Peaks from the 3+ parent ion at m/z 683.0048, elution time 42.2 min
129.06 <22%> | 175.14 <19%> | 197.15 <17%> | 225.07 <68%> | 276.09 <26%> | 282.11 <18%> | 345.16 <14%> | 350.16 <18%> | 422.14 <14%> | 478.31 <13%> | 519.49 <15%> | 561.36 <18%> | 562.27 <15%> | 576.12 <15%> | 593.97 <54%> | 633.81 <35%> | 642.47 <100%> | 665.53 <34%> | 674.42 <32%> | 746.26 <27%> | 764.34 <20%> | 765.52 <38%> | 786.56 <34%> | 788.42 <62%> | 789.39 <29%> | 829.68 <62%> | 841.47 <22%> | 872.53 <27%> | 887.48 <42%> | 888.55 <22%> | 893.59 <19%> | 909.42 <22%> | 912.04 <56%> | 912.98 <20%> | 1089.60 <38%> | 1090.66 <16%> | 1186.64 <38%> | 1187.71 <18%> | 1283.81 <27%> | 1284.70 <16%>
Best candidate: SHGYMSTPPPVKEYLQGR (confidence 98%)
Mods: none; Formula: C91H139N25O27S; Monoisotopic mass: 2045.9993 Da; Precursor error: -3.3 ppm; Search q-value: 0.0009; Organism: Mus musculus; Precursor neutral mass: 2045.993 Da; Order not fixed by the main ion series: S1-H2, Y4-M5, S6-T7, P10-V11, E13-G17
Peak labels: [(175.14, "y1"), (765.52, "y6"), (893.59, "y7"), (1089.60, "y9"), (1186.64, "y10"), (593.97, "y10^2"), (1283.81, "y11"), (642.47, "y11^2"), (912.04, "y16^2"), (225.07, "b2"), (282.11, "b3"), (576.12, "b5"), (764.34, "b7"), (746.26, "b7-H2O"), (519.49, "b10-H2O^2"), (197.15, "a2"), (1090.66, "y9 13C"), (1187.71, "y10 13C"), (1284.70, "y11 13C")]

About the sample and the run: The sample material stems from Mus musculus. Proteins were digested with trypsin. Instrument used: Orbitrap Fusion. Fragmentation used: HCD. Fragment masses are of low resolution, good to about 0.5 m/z.